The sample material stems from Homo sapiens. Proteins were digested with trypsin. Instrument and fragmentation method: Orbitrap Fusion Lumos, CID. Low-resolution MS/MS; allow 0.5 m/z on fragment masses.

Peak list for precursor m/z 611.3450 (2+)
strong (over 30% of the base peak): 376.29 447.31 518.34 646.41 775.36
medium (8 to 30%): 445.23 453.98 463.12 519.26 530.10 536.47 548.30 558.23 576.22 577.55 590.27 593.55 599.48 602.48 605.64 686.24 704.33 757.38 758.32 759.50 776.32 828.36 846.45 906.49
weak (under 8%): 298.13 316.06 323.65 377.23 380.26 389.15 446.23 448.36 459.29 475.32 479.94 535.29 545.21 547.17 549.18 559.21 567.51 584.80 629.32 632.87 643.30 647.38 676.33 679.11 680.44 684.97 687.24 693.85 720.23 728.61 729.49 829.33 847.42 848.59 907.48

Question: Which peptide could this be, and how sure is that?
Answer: EWFLQAAK(+229.16)
Est. probability: 0.99

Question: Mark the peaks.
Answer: 376.29 (y1 +K(+229.16)), 447.31 (y2 +A), 518.34 (y3 +A), 646.41 (y4 +Q), 323.65 (y4++), 759.50 (y5 +L), 380.26 (y5++), 906.49 (y6 +F), 453.98 (y6++), 316.06 (b2 +EW), 463.12 (b3 +F), 576.22 (b4 +L), 704.33 (b5 +Q), 775.36 (b6 +A), 846.45 (b7 +A), 298.13 (b2-H2O), 445.23 (b3-H2O), 558.23 (b4-H2O), 686.24 (b5-H2O), 757.38 (b6-H2O), 828.36 (b7-H2O), 548.30 (a4), 676.33 (a5), 602.48 (precursor-H2O++), 377.23 (y1 iso1), 446.23 (b3-H2O iso1), 448.36 (y2 iso1), 519.26 (y3 iso1), 559.21 (b4-H2O iso1), 647.38 (y4 iso1), 776.32 (b6 iso1), 847.42 (b7 iso1), 907.48 (y6 iso1)

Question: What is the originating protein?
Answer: Glucose-6-phosphate isomerase (GPI, P06744), residues 227 to 234.